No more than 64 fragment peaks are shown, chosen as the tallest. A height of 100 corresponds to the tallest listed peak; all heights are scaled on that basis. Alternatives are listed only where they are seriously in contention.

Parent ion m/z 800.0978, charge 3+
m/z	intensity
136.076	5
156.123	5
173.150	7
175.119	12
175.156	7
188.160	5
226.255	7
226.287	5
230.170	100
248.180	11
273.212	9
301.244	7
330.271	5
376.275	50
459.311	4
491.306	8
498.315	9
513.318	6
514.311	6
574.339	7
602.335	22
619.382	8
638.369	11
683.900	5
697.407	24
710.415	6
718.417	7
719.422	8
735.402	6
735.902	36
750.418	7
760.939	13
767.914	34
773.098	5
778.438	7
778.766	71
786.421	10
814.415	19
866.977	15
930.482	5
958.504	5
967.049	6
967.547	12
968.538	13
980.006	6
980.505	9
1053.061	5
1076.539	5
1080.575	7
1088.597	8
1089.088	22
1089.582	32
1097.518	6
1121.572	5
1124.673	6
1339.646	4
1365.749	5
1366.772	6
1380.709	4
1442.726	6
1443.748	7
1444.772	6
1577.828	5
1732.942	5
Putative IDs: {"(+42.01)-SDK(+229.16)PDM(+15.99)AEIEK(+229.16)FDK(+229.16)": "almost certain, 99%"}
Molecular formula: C97[13C]12H175N20[15N]3O34S; Share of listed intensity explained: 44%; Cleavages seen: 10 of 13; Source protein: Thymosin beta-4 (TMSB4X, P62328); Protein positions: 2-15; Residues whose order the peaks leave open: S1-K3, P4-D5
Ion assignments: [(230.170, "tag ion"), (376.275, "y1"), (491.306, "y2"), (498.315, "y4^2"), (574.339, "a3"), (602.335, "b3"), (619.382, "y6^2"), (638.369, "y3"), (683.900, "y7^2"), (710.415, "y8-H2O^2"), (719.422, "y8^2"), (778.766, "p-CH4SO^3"), (786.421, "a5"), (814.415, "b5"), (1124.673, "y5"), (1732.942, "y11-CH4SO")]

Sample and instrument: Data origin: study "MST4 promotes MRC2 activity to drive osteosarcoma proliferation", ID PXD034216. Organism(s): Homo sapiens. Experimental condition: strain: SaOS-2; material: osteosarcoma cells; tmt mix: MST4 overexpression and empty vector control, three replicates each. The protein sample was treated with trypsin for digestion. Mass spectrometer: Orbitrap Fusion. Fragmentation method: HCD.